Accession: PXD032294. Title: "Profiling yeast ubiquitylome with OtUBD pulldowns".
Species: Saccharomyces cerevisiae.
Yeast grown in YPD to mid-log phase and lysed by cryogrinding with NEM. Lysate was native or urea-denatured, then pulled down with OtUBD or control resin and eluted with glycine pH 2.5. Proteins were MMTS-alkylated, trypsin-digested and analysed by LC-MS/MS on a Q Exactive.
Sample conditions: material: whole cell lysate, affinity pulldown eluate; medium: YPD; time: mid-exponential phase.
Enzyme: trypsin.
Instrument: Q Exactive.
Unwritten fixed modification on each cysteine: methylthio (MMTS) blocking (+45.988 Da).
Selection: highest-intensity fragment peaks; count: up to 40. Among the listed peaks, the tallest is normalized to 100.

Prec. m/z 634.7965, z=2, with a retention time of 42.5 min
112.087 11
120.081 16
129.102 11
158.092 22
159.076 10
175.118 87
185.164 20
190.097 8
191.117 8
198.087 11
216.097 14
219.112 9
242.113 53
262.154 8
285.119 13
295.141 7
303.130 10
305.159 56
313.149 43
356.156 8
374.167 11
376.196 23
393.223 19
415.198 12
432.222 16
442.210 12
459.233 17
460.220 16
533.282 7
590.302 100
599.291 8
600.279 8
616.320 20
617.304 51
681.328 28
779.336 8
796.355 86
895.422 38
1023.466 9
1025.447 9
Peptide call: ASSGAVN[Deamidated]GTSFNR
Confidence: probable
Runners-up: none
Molecular formula: C51H81N17O21
Explained intensity: 40%
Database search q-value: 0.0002
Measured neutral mass: 1267.578 Da
Order not fixed by the main ion series: A1-S2, S3-G4, G8-N12
Labelled peaks:
ion	m/z
y(1)	175.118
y(7)	796.355
y(8)	895.422
y(6)	681.328
y(1)-NH3	158.092
Imm-F	120.081
internal SGA	216.097
b(4)-H2O	285.119
Imm-R-NH3	112.087
internal SGA-H2O	198.087
b(5)	374.167
b(4)	303.130
b(2)	159.076
b(5)-H2O	356.156
y(7)-NH3	779.336